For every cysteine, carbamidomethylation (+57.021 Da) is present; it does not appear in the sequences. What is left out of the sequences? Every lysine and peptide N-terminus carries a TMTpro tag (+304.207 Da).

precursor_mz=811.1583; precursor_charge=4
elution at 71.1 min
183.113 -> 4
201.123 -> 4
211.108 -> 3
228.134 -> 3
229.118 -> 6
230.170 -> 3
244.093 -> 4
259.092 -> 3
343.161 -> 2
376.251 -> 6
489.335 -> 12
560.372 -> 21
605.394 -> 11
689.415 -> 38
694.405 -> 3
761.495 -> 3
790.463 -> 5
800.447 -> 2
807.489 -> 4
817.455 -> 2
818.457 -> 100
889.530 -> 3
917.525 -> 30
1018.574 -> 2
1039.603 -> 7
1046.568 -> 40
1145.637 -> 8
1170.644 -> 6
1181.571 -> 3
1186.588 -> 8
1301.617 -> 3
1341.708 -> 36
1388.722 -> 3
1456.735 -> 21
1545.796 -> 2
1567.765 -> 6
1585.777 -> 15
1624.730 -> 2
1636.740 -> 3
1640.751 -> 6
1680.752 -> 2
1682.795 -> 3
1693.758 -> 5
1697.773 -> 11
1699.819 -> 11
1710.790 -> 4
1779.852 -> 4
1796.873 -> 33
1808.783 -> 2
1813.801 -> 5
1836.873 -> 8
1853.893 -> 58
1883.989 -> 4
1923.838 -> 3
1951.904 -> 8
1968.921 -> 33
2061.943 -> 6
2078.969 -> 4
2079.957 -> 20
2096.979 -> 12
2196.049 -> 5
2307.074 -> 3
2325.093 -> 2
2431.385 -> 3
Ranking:
- ALAEEVEVQDGPNEDGNMFMRPGK	0.99
Molecular formula: C126[13C]14H223N33[15N]4O46S2
Share of listed intensity explained: 87%
Cleavages seen: 19 of 23
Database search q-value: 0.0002
Source protein: Cytochrome c-1 (Cyc1, D3ZFQ8)
Position in protein: 148-171
Taxon: Rattus norvegicus
Precursor neutral mass: 3240.604 Da
Explained peaks: {"b5": 818.46, "y14": 1853.89, "b7": 1046.57, "b4": 689.42, "y9": 1341.71, "y13": 1796.87, "y15": 1968.92, "b6": 917.53, "b3": 560.37, "y10": 1456.74, "y16-NH3": 2079.96, "y11": 1585.78, "b2": 489.34, "y16": 2096.98, "y3": 605.39, "y12": 1699.82, "y15-NH3": 1951.90, "y14-NH3": 1836.87, "b8": 1145.64, "y6": 1039.60, "b1": 376.25, "y7": 1170.64, "int. EV": 229.12, "y11-H2O": 1567.77, "y17": 2196.05, "a5": 790.46, "y13-NH3": 1779.85, "y16-H2O": 2078.97, "int. QD": 244.09, "int. EV-CO": 201.12, "int. EE": 259.09, "y4": 761.50, "y12-NH3": 1682.80, "int. EV-H2O": 211.11, "b10": 1388.72, "int. VQ": 228.13, "a6": 889.53, "y18-H2O": 2307.07, "b5-H2O": 800.45, "a7": 1018.57, "y18": 2325.09, "int. VQD": 343.16}

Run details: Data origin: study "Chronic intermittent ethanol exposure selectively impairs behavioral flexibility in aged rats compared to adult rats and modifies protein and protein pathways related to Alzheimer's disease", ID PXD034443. Sample from Rattus norvegicus. Recorded for this sample: material: hippocampus; time: young adult (8 weeks old at start); tmt mix: ethanol gavage and water gavage rats; fraction: 17. Proteins were cut into peptides with trypsin. Data acquired on Q Exactive HF.